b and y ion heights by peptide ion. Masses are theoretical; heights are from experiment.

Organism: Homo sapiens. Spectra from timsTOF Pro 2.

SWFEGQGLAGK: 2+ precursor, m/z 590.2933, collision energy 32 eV
274.119 100 b2
275.171 24 y3
388.255 5 y4
421.187 29 b3
445.277 40 y5
550.230 16 b4
573.336 26 y6
630.357 75 y7
759.400 42 y8
792.331 18 b7
906.468 76 y9

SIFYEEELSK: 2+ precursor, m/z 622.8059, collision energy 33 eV
201.123 62 b2
234.145 54 y2
347.229 74 y3
348.192 51 b3
476.271 50 y4
511.255 33 b4
605.314 62 y5
640.298 45 b5
734.357 100 y6
897.420 87 y7
898.383 57 b7
1044.488 88 y8
1098.499 51 b9
1157.573 14 y9

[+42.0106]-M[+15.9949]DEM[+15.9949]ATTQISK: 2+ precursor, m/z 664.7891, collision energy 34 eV
234.145 31 y2
305.080 60 b2
347.229 100 y3
434.123 48 b3
475.287 54 y4
576.335 14 y5
581.158 58 b4
652.195 48 b5
677.383 31 y6
748.420 92 y7
753.243 15 b6
895.455 84 y8
1024.498 86 y9
1095.433 32 b9
1139.525 62 y10

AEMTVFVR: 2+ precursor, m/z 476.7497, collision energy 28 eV
274.187 15 y2
332.127 26 b3
421.256 40 y3
433.175 27 b4
520.324 32 y4
532.244 13 b5
621.372 70 y5
752.412 100 y6
881.455 23 y7

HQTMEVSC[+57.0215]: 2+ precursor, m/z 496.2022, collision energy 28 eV
266.081 30 y2
266.125 16 b2
365.149 27 y3
367.172 44 b3
498.213 44 b4
625.232 8 y5
627.255 49 b5
726.324 100 b6
813.356 26 b7

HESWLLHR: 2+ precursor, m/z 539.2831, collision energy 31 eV
267.109 100 b2
312.178 50 y2
354.141 41 b3
425.262 27 y3
538.346 68 y4
540.220 22 b4
653.304 56 b5
724.425 23 y5
766.388 21 b6
811.457 78 y6
903.447 11 b7
940.500 68 y7

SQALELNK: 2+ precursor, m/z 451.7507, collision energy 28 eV
261.156 32 y2
287.135 100 b3
374.240 39 y3
503.282 13 y4
616.366 25 y5
687.404 49 y6
756.389 12 b7